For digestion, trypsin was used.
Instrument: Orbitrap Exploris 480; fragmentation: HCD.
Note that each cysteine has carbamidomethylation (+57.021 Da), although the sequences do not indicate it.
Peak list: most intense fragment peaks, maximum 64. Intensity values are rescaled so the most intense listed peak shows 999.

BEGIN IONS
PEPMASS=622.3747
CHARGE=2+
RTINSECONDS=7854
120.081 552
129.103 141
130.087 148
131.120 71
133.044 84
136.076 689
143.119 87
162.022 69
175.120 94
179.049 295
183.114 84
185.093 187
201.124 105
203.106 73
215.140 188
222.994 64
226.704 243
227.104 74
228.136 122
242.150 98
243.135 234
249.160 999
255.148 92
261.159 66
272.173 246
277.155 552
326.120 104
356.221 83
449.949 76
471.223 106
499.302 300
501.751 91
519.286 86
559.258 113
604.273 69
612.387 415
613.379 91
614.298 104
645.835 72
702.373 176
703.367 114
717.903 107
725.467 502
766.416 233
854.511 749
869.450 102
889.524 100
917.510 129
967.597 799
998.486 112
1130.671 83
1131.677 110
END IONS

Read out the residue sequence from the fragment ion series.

For the precursor at m/z 622.3747 in charge state 2+, the neutral mass is 1242.735 Da.

Stepping through the y ions from the C-terminus, beginning from water plus a proton (19.018):
y1 175.120: +156.102 = R
y2 272.173: +97.053 = P
y4 499.302: +227.129 = maybe A + R, or L/I + N, or Q + V; order not shown
y5 612.387: +113.085 = L/I
y6 725.467: +113.080 = L/I
y7 854.511: +129.044 = E
y8 967.597: +113.086 = L/I
y9 1130.671: +163.074 = Y
Gap between the last y ion and the whole peptide (MH+): 113.07 = L/I

Take a proton (1.007) as the start and read the b series from the N-terminus:
b2 277.155: +276.148 = maybe L/I + Y; order not shown
b4 519.286: +242.131 = maybe E + L/I, or K + N; order not shown

What the steps support is LYLELL[227.129 Da]PR; they leave the rest open. Each L may be isoleucine.

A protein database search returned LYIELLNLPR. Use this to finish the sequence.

NL weighs 227.127, for the gap of 227.129.
Calculated mass 1242.734 Da; observed 1242.735 Da.

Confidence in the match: near certain
Peaks accounted for: 136.076 imm. Y; 175.120 y1; 215.140 internal-IE-28; 228.136 internal-LN; 243.135 internal-IE; 249.160 a2; 255.148 y2-17; 272.173 y2; 277.155 b2; 356.221 internal-IEL; 499.302 y4; 519.286 b4; 612.387 y5; 613.379 p-18^2+; 725.467 y6; 854.511 y7; 967.597 y8; 1130.671 y9; 1131.677 y9 isotope